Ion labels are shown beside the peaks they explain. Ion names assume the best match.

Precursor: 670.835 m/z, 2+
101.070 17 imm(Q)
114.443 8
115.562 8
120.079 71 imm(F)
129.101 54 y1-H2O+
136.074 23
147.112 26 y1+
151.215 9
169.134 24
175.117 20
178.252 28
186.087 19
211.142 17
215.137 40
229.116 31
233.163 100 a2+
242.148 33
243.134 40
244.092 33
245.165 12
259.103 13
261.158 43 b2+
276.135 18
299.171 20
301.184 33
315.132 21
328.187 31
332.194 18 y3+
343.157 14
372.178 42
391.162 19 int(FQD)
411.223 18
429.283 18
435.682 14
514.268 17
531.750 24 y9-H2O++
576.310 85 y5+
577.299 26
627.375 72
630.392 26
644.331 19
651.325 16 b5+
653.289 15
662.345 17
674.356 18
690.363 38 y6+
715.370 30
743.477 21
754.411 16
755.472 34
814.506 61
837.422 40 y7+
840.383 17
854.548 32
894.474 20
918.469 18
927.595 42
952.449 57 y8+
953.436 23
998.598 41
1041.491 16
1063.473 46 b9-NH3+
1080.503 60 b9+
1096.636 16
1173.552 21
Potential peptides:
1. LFQDFNPFANK (0.99)
Formula: C64H89N15O17
Matched intensity: 37%
Backbone bonds with an ion: 8 of 10
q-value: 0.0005
Observed mass: 1339.655 Da
Stretches of unproven order: L1-F2, P7-F8

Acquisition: Sample conditions: organism: Saccharomyces cerevisiae. Protease: trypsin. Dissociation method: HCD.